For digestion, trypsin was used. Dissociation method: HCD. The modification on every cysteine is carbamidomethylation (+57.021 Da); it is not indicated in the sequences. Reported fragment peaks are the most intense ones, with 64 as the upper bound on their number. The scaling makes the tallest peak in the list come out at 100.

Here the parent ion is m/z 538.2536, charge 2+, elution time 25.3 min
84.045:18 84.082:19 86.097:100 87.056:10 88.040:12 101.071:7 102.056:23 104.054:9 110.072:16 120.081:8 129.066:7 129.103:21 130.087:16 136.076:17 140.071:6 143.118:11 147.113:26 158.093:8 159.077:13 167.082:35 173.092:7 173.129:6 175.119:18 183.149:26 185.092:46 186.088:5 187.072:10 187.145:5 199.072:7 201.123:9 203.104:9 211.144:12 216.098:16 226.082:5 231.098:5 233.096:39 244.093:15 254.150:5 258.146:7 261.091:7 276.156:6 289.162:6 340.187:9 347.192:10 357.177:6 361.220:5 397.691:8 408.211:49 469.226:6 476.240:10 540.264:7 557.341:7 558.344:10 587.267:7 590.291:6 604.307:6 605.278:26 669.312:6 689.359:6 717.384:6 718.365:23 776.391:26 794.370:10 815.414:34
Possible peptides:
1) EMPLEEAEK [99%]
Calculated mass: 1074.4903 Da
Explained intensity: 55%
Cleavages seen: 7 of 8
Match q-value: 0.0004
Marked peaks:
* 86.097 = L/I immonium
* 408.211 = y7²⁺
* 233.096 = a2
* 815.414 = y7
* 183.149 = int(PL-CO)
* 147.113 = y1
* 605.278 = y5
* 102.056 = a1
* 718.365 = y6
* 129.103 = y1-H2O
* 84.082 = K-NH3 immonium
* 84.045 = E-H2O immonium
* 130.087 = y1-NH3
* 211.144 = int(PL)
* 347.192 = y3
* 476.240 = y4
* 104.054 = M immonium
* 340.187 = int(PLE)
* 540.264 = int(PLEEA)
* 258.146 = y2-H2O
* 587.267 = y5-H2O
* 261.091 = b2
* 276.156 = y2
* 669.312 = int(PLEEAE)
* 469.226 = int(PLEE)